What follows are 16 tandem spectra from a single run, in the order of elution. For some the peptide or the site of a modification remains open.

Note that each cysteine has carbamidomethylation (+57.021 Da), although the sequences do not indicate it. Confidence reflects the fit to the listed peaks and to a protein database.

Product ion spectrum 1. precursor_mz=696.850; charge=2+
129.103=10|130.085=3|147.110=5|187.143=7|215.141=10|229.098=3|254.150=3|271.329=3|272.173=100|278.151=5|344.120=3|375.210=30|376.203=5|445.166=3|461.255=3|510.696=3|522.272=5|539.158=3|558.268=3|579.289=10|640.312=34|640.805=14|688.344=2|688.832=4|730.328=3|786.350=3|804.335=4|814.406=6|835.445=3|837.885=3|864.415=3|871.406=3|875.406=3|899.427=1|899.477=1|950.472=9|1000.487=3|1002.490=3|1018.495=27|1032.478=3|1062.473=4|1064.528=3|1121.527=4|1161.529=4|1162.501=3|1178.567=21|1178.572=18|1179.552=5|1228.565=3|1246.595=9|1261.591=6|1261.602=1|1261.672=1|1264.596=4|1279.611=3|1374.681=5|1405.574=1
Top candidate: ITGGNDKQGFPMK
Match probability: 0.99
Alternatives: none
Modifications: none | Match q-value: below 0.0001
What each peak is:
129.103=10 "y1-H2O"|130.085=3 "y1-NH3"|147.110=5 "?"|187.143=7 "a2"|215.141=10 "b2"|229.098=3 "?"|254.150=3 "b3-H2O"|271.329=3 "?"|272.173=100 "?"|278.151=5 "y2"|344.120=3 "internal GGND"|375.210=30 "y3"|376.203=5 "?"|445.166=3 "?"|461.255=3 "?"|510.696=3 "?"|522.272=5 "y4"|539.158=3 "?"|558.268=3 "b11++"|579.289=10 "y5"|640.312=34 "y12++"|640.805=14 "?"|688.344=2 "p-NH3++"|688.832=4 "?"|730.328=3 "?"|786.350=3 "?"|804.335=4 "?"|814.406=6 "b8"|835.445=3 "y7"|837.885=3 "?"|864.415=3 "?"|871.406=3 "?"|875.406=3 "?"|899.427=1 "?"|899.477=1 "?"|950.472=9 "y8"|1000.487=3 "b10-H2O"|1002.490=3 "?"|1018.495=27 "b10"|1032.478=3 "?"|1062.473=4 "?"|1064.528=3 "y9"|1121.527=4 "y10"|1161.529=4 "y11-NH3"|1162.501=3 "?"|1178.567=21 "y11"|1178.572=18 "?"|1179.552=5 "?"|1228.565=3 "b12-H2O"|1246.595=9 "b12"|1261.591=6 "?"|1261.602=1 "y12-H2O"|1261.672=1 "?"|1264.596=4 "?"|1279.611=3 "y12"|1374.681=5 "?"|1405.574=1 "?"

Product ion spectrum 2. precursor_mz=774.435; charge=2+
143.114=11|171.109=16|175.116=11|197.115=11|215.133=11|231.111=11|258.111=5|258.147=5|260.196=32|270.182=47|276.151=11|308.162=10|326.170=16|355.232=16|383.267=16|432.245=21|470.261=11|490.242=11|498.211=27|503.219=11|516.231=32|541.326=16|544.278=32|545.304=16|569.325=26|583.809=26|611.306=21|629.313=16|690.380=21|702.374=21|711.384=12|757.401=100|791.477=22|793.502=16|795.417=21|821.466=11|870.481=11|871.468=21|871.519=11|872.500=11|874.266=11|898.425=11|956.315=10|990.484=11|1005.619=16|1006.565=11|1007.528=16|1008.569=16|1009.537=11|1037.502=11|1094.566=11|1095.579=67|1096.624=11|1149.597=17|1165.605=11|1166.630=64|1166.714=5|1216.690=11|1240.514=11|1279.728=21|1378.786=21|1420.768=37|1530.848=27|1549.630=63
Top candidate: AVVLASHLGRPNGEK
Match probability: 0.99
Alternatives: none
Modifications: none | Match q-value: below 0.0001
What each peak is:
143.114=11 "?"|171.109=16 "?"|175.116=11 "?"|197.115=11 "?"|215.133=11 "?"|231.111=11 "?"|258.111=5 "?"|258.147=5 "y2-H2O"|260.196=32 "?"|270.182=47 "b3"|276.151=11 "y2"|308.162=10 "?"|326.170=16 "?"|355.232=16 "?"|383.267=16 "b4"|432.245=21 "?"|470.261=11 "?"|490.242=11 "?"|498.211=27 "?"|503.219=11 "?"|516.231=32 "?"|541.326=16 "b6"|544.278=32 "y5"|545.304=16 "?"|569.325=26 "?"|583.809=26 "?"|611.306=21 "?"|629.313=16 "?"|690.380=21 "?"|702.374=21 "?"|711.384=12 "?"|757.401=100 "y7"|791.477=22 "b8"|793.502=16 "?"|795.417=21 "?"|821.466=11 "?"|870.481=11 "y8"|871.468=21 "?"|871.519=11 "?"|872.500=11 "?"|874.266=11 "?"|898.425=11 "?"|956.315=10 "?"|990.484=11 "?"|1005.619=16 "?"|1006.565=11 "?"|1007.528=16 "y9"|1008.569=16 "?"|1009.537=11 "?"|1037.502=11 "?"|1094.566=11 "y10"|1095.579=67 "?"|1096.624=11 "?"|1149.597=17 "?"|1165.605=11 "y11"|1166.630=64 "?"|1166.714=5 "?"|1216.690=11 "?"|1240.514=11 "?"|1279.728=21 "?"|1378.786=21 "?"|1420.768=37 "?"|1530.848=27 "?"|1549.630=63 "?"

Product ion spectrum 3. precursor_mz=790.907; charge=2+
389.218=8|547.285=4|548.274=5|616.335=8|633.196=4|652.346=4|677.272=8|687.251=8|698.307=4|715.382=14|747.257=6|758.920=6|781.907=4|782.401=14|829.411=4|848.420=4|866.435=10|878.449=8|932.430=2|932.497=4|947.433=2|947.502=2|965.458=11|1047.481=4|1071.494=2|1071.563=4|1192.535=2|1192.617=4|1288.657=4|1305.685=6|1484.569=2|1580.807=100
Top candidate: M[+15.9949]KLNISYPANGTQK
Match probability: 0.90
Alternatives: none
Modifications: oxidation on M1 | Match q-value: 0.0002
What each peak is:
389.218=8 "b3"|547.285=4 "y5"|548.274=5 "?"|616.335=8 "?"|633.196=4 "?"|652.346=4 "?"|677.272=8 "?"|687.251=8 "?"|698.307=4 "?"|715.382=14 "y7"|747.257=6 "?"|758.920=6 "?"|781.907=4 "p-H2O++"|782.401=14 "p-NH3++"|829.411=4 "?"|848.420=4 "b7-H2O"|866.435=10 "b7"|878.449=8 "y8"|932.430=2 "?"|932.497=4 "?"|947.433=2 "?"|947.502=2 "?"|965.458=11 "y9"|1047.481=4 "?"|1071.494=2 "?"|1071.563=4 "?"|1192.535=2 "?"|1192.617=4 "y11"|1288.657=4 "b12-H2O"|1305.685=6 "y12"|1484.569=2 "?"|1580.807=100 "p"

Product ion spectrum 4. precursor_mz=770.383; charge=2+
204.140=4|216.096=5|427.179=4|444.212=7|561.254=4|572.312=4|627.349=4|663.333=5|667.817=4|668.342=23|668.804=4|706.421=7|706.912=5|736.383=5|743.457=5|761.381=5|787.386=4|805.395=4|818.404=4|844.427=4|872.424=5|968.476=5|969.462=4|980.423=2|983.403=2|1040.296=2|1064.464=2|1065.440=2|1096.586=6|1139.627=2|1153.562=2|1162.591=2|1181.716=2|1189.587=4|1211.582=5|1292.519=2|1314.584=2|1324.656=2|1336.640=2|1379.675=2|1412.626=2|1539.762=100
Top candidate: TNLDKYHPGYFGK
Match probability: 0.99
Alternatives: none
Modifications: none | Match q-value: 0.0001
What each peak is:
204.140=4 "?"|216.096=5 "b2"|427.179=4 "b4-NH3"|444.212=7 "b4"|561.254=4 "?"|572.312=4 "b5"|627.349=4 "?"|663.333=5 "?"|667.817=4 "?"|668.342=23 "y6"|668.804=4 "?"|706.421=7 "?"|706.912=5 "?"|736.383=5 "?"|743.457=5 "?"|761.381=5 "p-H2O++"|787.386=4 "?"|805.395=4 "y7"|818.404=4 "?"|844.427=4 "a7"|872.424=5 "b7"|968.476=5 "y8"|969.462=4 "b8"|980.423=2 "?"|983.403=2 "?"|1040.296=2 "?"|1064.464=2 "?"|1065.440=2 "?"|1096.586=6 "?"|1139.627=2 "?"|1153.562=2 "?"|1162.591=2 "?"|1181.716=2 "?"|1189.587=4 "b10"|1211.582=5 "y10"|1292.519=2 "?"|1314.584=2 "?"|1324.656=2 "y11"|1336.640=2 "b11"|1379.675=2 "?"|1412.626=2 "?"|1539.762=100 "p"

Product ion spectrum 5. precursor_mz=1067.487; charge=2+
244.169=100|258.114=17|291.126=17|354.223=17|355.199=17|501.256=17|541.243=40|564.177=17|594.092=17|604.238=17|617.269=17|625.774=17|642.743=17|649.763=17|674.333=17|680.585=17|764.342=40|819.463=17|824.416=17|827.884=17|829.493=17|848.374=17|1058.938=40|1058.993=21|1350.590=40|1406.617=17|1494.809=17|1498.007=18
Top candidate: TASYGHFTNQENPWEQPK
Match probability: 0.90
Alternatives: none
Modifications: none | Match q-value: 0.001
What each peak is:
244.169=100 "y2"|258.114=17 "?"|291.126=17 "?"|354.223=17 "?"|355.199=17 "y3-NH3"|501.256=17 "?"|541.243=40 "internal PWEQ"|564.177=17 "?"|594.092=17 "?"|604.238=17 "?"|617.269=17 "b6"|625.774=17 "?"|642.743=17 "?"|649.763=17 "?"|674.333=17 "?"|680.585=17 "?"|764.342=40 "b7"|819.463=17 "?"|824.416=17 "?"|827.884=17 "y13++"|829.493=17 "?"|848.374=17 "?"|1058.938=40 "?"|1058.993=21 "p-NH3++"|1350.590=40 "b12"|1406.617=17 "?"|1494.809=17 "?"|1498.007=18 "?"

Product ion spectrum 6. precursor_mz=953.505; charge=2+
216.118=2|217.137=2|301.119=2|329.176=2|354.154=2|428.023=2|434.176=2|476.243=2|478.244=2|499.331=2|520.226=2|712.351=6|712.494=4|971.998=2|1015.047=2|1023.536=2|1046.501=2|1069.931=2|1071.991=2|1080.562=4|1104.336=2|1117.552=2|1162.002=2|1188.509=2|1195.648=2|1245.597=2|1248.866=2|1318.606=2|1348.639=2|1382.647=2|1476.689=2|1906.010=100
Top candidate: LSIVQVGERPDSSTYVR
Match probability: 0.60
Alternatives: anything else [0.40]
What each peak is:
216.118=2 "?"|217.137=2 "?"|301.119=2 "?"|329.176=2 "?"|354.154=2 "?"|428.023=2 "?"|434.176=2 "?"|476.243=2 "?"|478.244=2 "?"|499.331=2 "?"|520.226=2 "?"|712.351=6 "y6"|712.494=4 "?"|971.998=2 "?"|1015.047=2 "?"|1023.536=2 "?"|1046.501=2 "?"|1069.931=2 "?"|1071.991=2 "?"|1080.562=4 "y9"|1104.336=2 "?"|1117.552=2 "?"|1162.002=2 "?"|1188.509=2 "?"|1195.648=2 "?"|1245.597=2 "?"|1248.866=2 "?"|1318.606=2 "?"|1348.639=2 "y12-NH3"|1382.647=2 "?"|1476.689=2 "y13-NH3"|1906.010=100 "p"

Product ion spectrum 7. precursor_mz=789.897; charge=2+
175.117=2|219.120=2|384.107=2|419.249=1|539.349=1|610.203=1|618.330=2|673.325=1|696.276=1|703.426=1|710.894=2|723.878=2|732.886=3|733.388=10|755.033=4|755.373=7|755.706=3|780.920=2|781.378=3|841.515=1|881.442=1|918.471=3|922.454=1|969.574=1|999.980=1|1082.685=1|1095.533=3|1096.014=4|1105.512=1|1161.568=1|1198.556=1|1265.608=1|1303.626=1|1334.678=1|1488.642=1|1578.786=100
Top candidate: TNEGVREVFEAATR
Match probability: 0.90
Alternatives: none
Modifications: none | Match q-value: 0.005
What each peak is:
175.117=2 "y1"|219.120=2 "?"|384.107=2 "?"|419.249=1 "?"|539.349=1 "?"|610.203=1 "?"|618.330=2 "?"|673.325=1 "?"|696.276=1 "?"|703.426=1 "?"|710.894=2 "?"|723.878=2 "?"|732.886=3 "?"|733.388=10 "?"|755.033=4 "?"|755.373=7 "?"|755.706=3 "?"|780.920=2 "?"|781.378=3 "p-NH3++"|841.515=1 "?"|881.442=1 "?"|918.471=3 "?"|922.454=1 "y8"|969.574=1 "?"|999.980=1 "?"|1082.685=1 "?"|1095.533=3 "?"|1096.014=4 "?"|1105.512=1 "?"|1161.568=1 "b10"|1198.556=1 "?"|1265.608=1 "?"|1303.626=1 "b12"|1334.678=1 "?"|1488.642=1 "?"|1578.786=100 "p"

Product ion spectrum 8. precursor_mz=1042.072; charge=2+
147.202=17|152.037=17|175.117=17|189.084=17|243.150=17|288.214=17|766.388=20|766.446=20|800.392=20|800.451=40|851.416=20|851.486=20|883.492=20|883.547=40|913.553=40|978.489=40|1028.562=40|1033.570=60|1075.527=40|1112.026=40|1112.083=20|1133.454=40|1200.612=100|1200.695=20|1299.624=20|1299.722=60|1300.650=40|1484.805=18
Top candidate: VSDKIQIVGDDLTVTNPLR
Match probability: 0.90
Alternatives: none
Modifications: none | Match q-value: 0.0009
What each peak is:
147.202=17 "?"|152.037=17 "?"|175.117=17 "y1"|189.084=17 "?"|243.150=17 "?"|288.214=17 "?"|766.388=20 "?"|766.446=20 "b7-H2O"|800.392=20 "?"|800.451=40 "y7"|851.416=20 "?"|851.486=20 "?"|883.492=20 "?"|883.547=40 "?"|913.553=40 "?"|978.489=40 "?"|1028.562=40 "y9"|1033.570=60 "?"|1075.527=40 "?"|1112.026=40 "?"|1112.083=20 "?"|1133.454=40 "?"|1200.612=100 "y11"|1200.695=20 "?"|1299.624=20 "?"|1299.722=60 "?"|1300.650=40 "?"|1484.805=18 "?"

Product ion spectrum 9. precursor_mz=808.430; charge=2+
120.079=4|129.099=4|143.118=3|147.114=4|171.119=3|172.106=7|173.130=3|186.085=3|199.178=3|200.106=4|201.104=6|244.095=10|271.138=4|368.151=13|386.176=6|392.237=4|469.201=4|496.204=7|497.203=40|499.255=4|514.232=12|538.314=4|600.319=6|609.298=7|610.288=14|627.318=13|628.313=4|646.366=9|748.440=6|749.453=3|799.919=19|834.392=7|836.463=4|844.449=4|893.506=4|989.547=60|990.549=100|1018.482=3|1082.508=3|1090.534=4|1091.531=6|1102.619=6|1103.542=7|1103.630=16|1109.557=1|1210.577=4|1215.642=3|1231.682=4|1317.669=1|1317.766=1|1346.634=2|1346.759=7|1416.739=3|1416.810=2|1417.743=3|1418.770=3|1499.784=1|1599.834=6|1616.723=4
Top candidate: QAANEIPGSPIFIMK
Match probability: 0.99
Alternatives: none
Modifications: none | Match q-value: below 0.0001
What each peak is:
120.079=4 "imm(F)"|129.099=4 "?"|143.118=3 "?"|147.114=4 "y1"|171.119=3 "?"|172.106=7 "a2"|173.130=3 "?"|186.085=3 "?"|199.178=3 "?"|200.106=4 "b2"|201.104=6 "?"|244.095=10 "internal NE"|271.138=4 "b3"|368.151=13 "b4-NH3"|386.176=6 "?"|392.237=4 "?"|469.201=4 "?"|496.204=7 "?"|497.203=40 "b5-NH3"|499.255=4 "?"|514.232=12 "b5"|538.314=4 "y4"|600.319=6 "?"|609.298=7 "b6-H2O"|610.288=14 "b6-NH3"|627.318=13 "b6"|628.313=4 "?"|646.366=9 "?"|748.440=6 "y6"|749.453=3 "?"|799.919=19 "p-NH3++"|834.392=7 "?"|836.463=4 "?"|844.449=4 "?"|893.506=4 "?"|989.547=60 "y9"|990.549=100 "?"|1018.482=3 "?"|1082.508=3 "?"|1090.534=4 "?"|1091.531=6 "?"|1102.619=6 "y10"|1103.542=7 "?"|1103.630=16 "?"|1109.557=1 "?"|1210.577=4 "?"|1215.642=3 "?"|1231.682=4 "y11"|1317.669=1 "?"|1317.766=1 "?"|1346.634=2 "?"|1346.759=7 "?"|1416.739=3 "y13"|1416.810=2 "?"|1417.743=3 "y13 isotope"|1418.770=3 "?"|1499.784=1 "?"|1599.834=6 "?"|1616.723=4 "?"

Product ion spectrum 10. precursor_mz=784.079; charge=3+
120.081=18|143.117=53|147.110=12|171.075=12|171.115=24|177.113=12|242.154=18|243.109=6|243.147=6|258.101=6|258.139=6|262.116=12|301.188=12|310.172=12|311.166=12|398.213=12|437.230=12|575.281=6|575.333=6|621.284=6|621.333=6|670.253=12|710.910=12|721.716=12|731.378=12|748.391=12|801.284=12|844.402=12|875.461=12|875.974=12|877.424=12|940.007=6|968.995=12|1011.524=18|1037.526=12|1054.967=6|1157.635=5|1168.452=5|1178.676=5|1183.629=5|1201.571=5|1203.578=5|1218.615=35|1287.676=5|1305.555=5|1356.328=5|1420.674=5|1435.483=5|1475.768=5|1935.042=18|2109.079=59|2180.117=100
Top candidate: AVASSGQELSVEERNLLSVAYK
Match probability: 0.90
Alternatives: none
Modifications: none | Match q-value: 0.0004
What each peak is:
120.081=18 "?"|143.117=53 "a2"|147.110=12 "y1"|171.075=12 "?"|171.115=24 "b2"|177.113=12 "?"|242.154=18 "b3"|243.109=6 "?"|243.147=6 "?"|258.101=6 "?"|258.139=6 "?"|262.116=12 "?"|301.188=12 "?"|310.172=12 "y2"|311.166=12 "b4-H2O"|398.213=12 "?"|437.230=12 "?"|575.281=6 "?"|575.333=6 "?"|621.284=6 "?"|621.333=6 "?"|670.253=12 "?"|710.910=12 "?"|721.716=12 "?"|731.378=12 "?"|748.391=12 "?"|801.284=12 "?"|844.402=12 "?"|875.461=12 "y15++"|875.974=12 "?"|877.424=12 "?"|940.007=6 "?"|968.995=12 "?"|1011.524=18 "y18++"|1037.526=12 "?"|1054.967=6 "?"|1157.635=5 "?"|1168.452=5 "?"|1178.676=5 "?"|1183.629=5 "?"|1201.571=5 "?"|1203.578=5 "?"|1218.615=35 "?"|1287.676=5 "?"|1305.555=5 "?"|1356.328=5 "?"|1420.674=5 "?"|1435.483=5 "?"|1475.768=5 "?"|1935.042=18 "y17"|2109.079=59 "y19"|2180.117=100 "y20"

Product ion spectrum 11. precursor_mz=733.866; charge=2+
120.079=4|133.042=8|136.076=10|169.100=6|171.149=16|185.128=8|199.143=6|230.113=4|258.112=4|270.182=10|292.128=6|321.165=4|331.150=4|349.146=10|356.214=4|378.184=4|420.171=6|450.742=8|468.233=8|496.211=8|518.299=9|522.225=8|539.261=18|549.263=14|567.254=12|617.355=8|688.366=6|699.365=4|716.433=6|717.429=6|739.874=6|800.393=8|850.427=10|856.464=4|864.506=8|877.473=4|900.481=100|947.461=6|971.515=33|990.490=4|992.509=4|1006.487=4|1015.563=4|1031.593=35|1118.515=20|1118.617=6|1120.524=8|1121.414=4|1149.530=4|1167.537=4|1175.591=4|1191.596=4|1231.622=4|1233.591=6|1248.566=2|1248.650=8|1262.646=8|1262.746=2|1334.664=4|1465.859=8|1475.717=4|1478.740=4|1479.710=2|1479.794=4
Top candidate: FGSGFAPLDEALSR
Match probability: 0.90
Alternatives: none
Modifications: none | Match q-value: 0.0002
What each peak is:
120.079=4 "imm(F)"|133.042=8 "?"|136.076=10 "?"|169.100=6 "?"|171.149=16 "?"|185.128=8 "?"|199.143=6 "?"|230.113=4 "?"|258.112=4 "?"|270.182=10 "?"|292.128=6 "b3"|321.165=4 "?"|331.150=4 "?"|349.146=10 "b4"|356.214=4 "?"|378.184=4 "?"|420.171=6 "?"|450.742=8 "y8++"|468.233=8 "?"|496.211=8 "b5"|518.299=9 "?"|522.225=8 "?"|539.261=18 "a6"|549.263=14 "?"|567.254=12 "b6"|617.355=8 "?"|688.366=6 "?"|699.365=4 "?"|716.433=6 "?"|717.429=6 "?"|739.874=6 "?"|800.393=8 "?"|850.427=10 "?"|856.464=4 "?"|864.506=8 "?"|877.473=4 "?"|900.481=100 "y8"|947.461=6 "?"|971.515=33 "y9"|990.490=4 "?"|992.509=4 "?"|1006.487=4 "?"|1015.563=4 "?"|1031.593=35 "?"|1118.515=20 "?"|1118.617=6 "?"|1120.524=8 "?"|1121.414=4 "?"|1149.530=4 "?"|1167.537=4 "?"|1175.591=4 "y11"|1191.596=4 "?"|1231.622=4 "?"|1233.591=6 "?"|1248.566=2 "?"|1248.650=8 "?"|1262.646=8 "y12"|1262.746=2 "?"|1334.664=4 "?"|1465.859=8 "?"|1475.717=4 "?"|1478.740=4 "?"|1479.710=2 "?"|1479.794=4 "?"

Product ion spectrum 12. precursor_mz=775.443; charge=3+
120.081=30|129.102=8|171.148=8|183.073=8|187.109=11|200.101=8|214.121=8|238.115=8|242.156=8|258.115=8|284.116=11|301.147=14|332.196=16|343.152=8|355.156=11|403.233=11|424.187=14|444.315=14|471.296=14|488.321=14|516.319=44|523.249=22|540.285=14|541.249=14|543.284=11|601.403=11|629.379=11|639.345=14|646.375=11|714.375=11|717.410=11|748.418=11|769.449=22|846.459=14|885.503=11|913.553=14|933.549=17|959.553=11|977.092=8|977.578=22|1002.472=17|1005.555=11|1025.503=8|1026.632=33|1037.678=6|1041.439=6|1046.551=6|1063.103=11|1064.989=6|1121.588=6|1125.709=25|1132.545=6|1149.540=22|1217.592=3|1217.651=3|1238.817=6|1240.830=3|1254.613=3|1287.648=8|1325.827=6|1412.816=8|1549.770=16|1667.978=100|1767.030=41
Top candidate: QATASVVPSASSLVITALKEPVR
Match probability: 0.90
Alternatives: none
Modifications: none | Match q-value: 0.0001
What each peak is:
120.081=30 "?"|129.102=8 "?"|171.148=8 "?"|183.073=8 "b2-NH3"|187.109=11 "?"|200.101=8 "b2"|214.121=8 "?"|238.115=8 "?"|242.156=8 "?"|258.115=8 "?"|284.116=11 "?"|301.147=14 "b3"|332.196=16 "?"|343.152=8 "?"|355.156=11 "b4-NH3"|403.233=11 "?"|424.187=14 "?"|444.315=14 "?"|471.296=14 "?"|488.321=14 "?"|516.319=44 "?"|523.249=22 "?"|540.285=14 "b6-H2O"|541.249=14 "?"|543.284=11 "?"|601.403=11 "?"|629.379=11 "?"|639.345=14 "b7-H2O"|646.375=11 "?"|714.375=11 "?"|717.410=11 "?"|748.418=11 "?"|769.449=22 "p-H2O+++"|846.459=14 "?"|885.503=11 "?"|913.553=14 "y8"|933.549=17 "y18++"|959.553=11 "?"|977.092=8 "y19++"|977.578=22 "?"|1002.472=17 "?"|1005.555=11 "?"|1025.503=8 "?"|1026.632=33 "y9"|1037.678=6 "?"|1041.439=6 "?"|1046.551=6 "?"|1063.103=11 "y21++"|1064.989=6 "?"|1121.588=6 "?"|1125.709=25 "y10"|1132.545=6 "?"|1149.540=22 "?"|1217.592=3 "?"|1217.651=3 "?"|1238.817=6 "?"|1240.830=3 "?"|1254.613=3 "?"|1287.648=8 "?"|1325.827=6 "y12"|1412.816=8 "?"|1549.770=16 "?"|1667.978=100 "y16"|1767.030=41 "y17"

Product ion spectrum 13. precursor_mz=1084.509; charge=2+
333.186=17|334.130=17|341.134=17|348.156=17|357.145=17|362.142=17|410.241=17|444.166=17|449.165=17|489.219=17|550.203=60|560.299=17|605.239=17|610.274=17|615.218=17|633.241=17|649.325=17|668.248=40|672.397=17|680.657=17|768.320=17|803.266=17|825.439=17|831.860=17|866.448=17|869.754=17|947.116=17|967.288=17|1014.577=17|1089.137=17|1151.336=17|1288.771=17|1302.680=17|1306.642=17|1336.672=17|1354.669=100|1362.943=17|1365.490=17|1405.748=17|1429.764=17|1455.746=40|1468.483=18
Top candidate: FADDTYTPDYISTIGVDFK
Match probability: 0.90
Alternatives: none
Modifications: none | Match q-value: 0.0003
What each peak is:
333.186=17 "?"|334.130=17 "b3"|341.134=17 "?"|348.156=17 "?"|357.145=17 "?"|362.142=17 "?"|410.241=17 "?"|444.166=17 "?"|449.165=17 "b4"|489.219=17 "?"|550.203=60 "b5"|560.299=17 "?"|605.239=17 "?"|610.274=17 "?"|615.218=17 "?"|633.241=17 "?"|649.325=17 "?"|668.248=40 "?"|672.397=17 "?"|680.657=17 "?"|768.320=17 "?"|803.266=17 "?"|825.439=17 "?"|831.860=17 "?"|866.448=17 "y8"|869.754=17 "?"|947.116=17 "?"|967.288=17 "?"|1014.577=17 "?"|1089.137=17 "?"|1151.336=17 "?"|1288.771=17 "?"|1302.680=17 "?"|1306.642=17 "?"|1336.672=17 "y12-H2O"|1354.669=100 "y12"|1362.943=17 "?"|1365.490=17 "?"|1405.748=17 "?"|1429.764=17 "?"|1455.746=40 "y13"|1468.483=18 "?"

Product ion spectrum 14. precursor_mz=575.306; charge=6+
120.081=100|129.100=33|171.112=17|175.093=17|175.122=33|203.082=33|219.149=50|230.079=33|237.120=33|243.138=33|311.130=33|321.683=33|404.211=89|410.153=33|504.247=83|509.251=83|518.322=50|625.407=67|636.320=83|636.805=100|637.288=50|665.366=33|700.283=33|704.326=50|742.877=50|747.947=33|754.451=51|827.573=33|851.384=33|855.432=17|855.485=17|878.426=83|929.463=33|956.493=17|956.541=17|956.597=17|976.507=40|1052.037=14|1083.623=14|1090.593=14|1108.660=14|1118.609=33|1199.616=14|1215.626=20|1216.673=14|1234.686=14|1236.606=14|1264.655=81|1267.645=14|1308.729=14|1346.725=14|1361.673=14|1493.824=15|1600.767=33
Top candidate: LRELLETYQSIFVVGVDNVSSQQMHEIRR
Match probability: 0.90
Alternatives: none
Modifications: none | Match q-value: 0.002
What each peak is:
120.081=100 "imm(F)"|129.100=33 "?"|171.112=17 "?"|175.093=17 "?"|175.122=33 "y1"|203.082=33 "?"|219.149=50 "?"|230.079=33 "?"|237.120=33 "?"|243.138=33 "?"|311.130=33 "?"|321.683=33 "?"|404.211=89 "?"|410.153=33 "?"|504.247=83 "?"|509.251=83 "?"|518.322=50 "?"|625.407=67 "b5"|636.320=83 "y10++"|636.805=100 "?"|637.288=50 "?"|665.366=33 "b11-NH3++"|700.283=33 "?"|704.326=50 "?"|742.877=50 "y12++"|747.947=33 "?"|754.451=51 "b6"|827.573=33 "?"|851.384=33 "?"|855.432=17 "?"|855.485=17 "b7"|878.426=83 "y15++"|929.463=33 "?"|956.493=17 "?"|956.541=17 "?"|956.597=17 "?"|976.507=40 "?"|1052.037=14 "?"|1083.623=14 "?"|1090.593=14 "?"|1108.660=14 "?"|1118.609=33 "?"|1199.616=14 "?"|1215.626=20 "b10-H2O"|1216.673=14 "?"|1234.686=14 "?"|1236.606=14 "?"|1264.655=81 "?"|1267.645=14 "?"|1308.729=14 "?"|1346.725=14 "b11"|1361.673=14 "?"|1493.824=15 "b12"|1600.767=33 "?"

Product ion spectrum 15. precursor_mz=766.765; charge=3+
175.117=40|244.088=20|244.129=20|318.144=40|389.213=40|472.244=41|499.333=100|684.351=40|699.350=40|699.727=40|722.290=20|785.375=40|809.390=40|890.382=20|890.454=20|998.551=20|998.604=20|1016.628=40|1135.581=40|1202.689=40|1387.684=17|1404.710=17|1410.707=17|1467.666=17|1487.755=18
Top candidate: AIQTANIALEAADQLYIPVKR
Match probability: 0.90
Alternatives: none
Modifications: none | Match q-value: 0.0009
What each peak is:
175.117=40 "y1"|244.088=20 "?"|244.129=20 "?"|318.144=40 "?"|389.213=40 "?"|472.244=41 "?"|499.333=100 "y4"|684.351=40 "?"|699.350=40 "?"|699.727=40 "?"|722.290=20 "?"|785.375=40 "?"|809.390=40 "?"|890.382=20 "?"|890.454=20 "?"|998.551=20 "?"|998.604=20 "?"|1016.628=40 "y8"|1135.581=40 "?"|1202.689=40 "y10"|1387.684=17 "?"|1404.710=17 "?"|1410.707=17 "b14"|1467.666=17 "?"|1487.755=18 "?"

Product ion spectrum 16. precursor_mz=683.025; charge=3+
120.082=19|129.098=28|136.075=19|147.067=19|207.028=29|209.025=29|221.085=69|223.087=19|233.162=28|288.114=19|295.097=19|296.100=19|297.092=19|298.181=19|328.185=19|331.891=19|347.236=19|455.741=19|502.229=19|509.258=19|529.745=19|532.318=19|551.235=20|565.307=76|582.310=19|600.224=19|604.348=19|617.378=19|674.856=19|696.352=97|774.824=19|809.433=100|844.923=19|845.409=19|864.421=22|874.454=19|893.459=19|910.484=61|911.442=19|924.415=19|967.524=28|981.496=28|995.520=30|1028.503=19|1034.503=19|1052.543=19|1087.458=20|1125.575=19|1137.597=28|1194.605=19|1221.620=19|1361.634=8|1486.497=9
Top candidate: IGLFSYGSGLAATLMSMTVK
Match probability: 0.90
Alternatives: none
Modifications: none | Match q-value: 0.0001
What each peak is:
120.082=19 "imm(F)"|129.098=28 "?"|136.075=19 "imm(Y)"|147.067=19 "?"|207.028=29 "?"|209.025=29 "?"|221.085=69 "?"|223.087=19 "?"|233.162=28 "?"|288.114=19 "?"|295.097=19 "?"|296.100=19 "?"|297.092=19 "?"|298.181=19 "?"|328.185=19 "?"|331.891=19 "?"|347.236=19 "?"|455.741=19 "y8++"|502.229=19 "?"|509.258=19 "?"|529.745=19 "?"|532.318=19 "?"|551.235=20 "?"|565.307=76 "y5"|582.310=19 "?"|600.224=19 "?"|604.348=19 "?"|617.378=19 "?"|674.856=19 "y14-H2O++"|696.352=97 "y6"|774.824=19 "?"|809.433=100 "y7"|844.923=19 "?"|845.409=19 "?"|864.421=22 "b9-H2O"|874.454=19 "?"|893.459=19 "y8-NH3"|910.484=61 "y8"|911.442=19 "?"|924.415=19 "?"|967.524=28 "a10"|981.496=28 "y9"|995.520=30 "b10"|1028.503=19 "?"|1034.503=19 "?"|1052.543=19 "y10"|1087.458=20 "?"|1125.575=19 "?"|1137.597=28 "b12"|1194.605=19 "?"|1221.620=19 "?"|1361.634=8 "?"|1486.497=9 "?"

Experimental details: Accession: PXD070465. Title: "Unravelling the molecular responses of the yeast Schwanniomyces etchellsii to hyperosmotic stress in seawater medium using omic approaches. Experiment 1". Sample conditions: organism: Schwanniomyces etchellsii; strain: CECT 11406; material: yeast cells. The protease used was trypsin. The instrument was TripleTOF 6600+.